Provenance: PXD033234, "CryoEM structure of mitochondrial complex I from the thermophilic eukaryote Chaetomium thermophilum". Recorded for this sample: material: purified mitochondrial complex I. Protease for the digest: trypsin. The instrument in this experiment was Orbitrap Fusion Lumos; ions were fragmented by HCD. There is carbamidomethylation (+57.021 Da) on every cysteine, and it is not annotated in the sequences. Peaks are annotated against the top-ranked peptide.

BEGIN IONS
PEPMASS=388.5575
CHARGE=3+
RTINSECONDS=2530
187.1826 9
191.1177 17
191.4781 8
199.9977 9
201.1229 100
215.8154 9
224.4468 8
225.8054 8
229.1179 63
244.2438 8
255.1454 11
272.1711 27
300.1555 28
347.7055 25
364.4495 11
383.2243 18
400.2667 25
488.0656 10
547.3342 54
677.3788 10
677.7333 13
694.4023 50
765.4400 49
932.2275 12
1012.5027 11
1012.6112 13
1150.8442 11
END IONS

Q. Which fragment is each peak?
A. 201.1229 (int LD-CO) | 229.1179 (int LD) | 255.1454 (y2-NH3) | 272.1711 (y2) | 300.1555 (int DLA) | 347.7055 (y5(2+)) | 383.2243 (y6(2+)) | 400.2667 (y3) | 547.3342 (y4) | 677.3788 (y5-NH3) | 694.4023 (y5) | 765.4400 (y6)

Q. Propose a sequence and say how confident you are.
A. GLDLAFFKPR (prob. 0.99)

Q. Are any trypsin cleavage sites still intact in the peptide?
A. The peptide contains none.

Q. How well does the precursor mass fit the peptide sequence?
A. The calculated m/z comes out at 388.5572, for an error of +0.7 ppm.

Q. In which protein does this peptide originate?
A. Peptide hydrolase (CTHT_0068250, G0SH07, Chaetomium thermophilum), residues 312 to 321.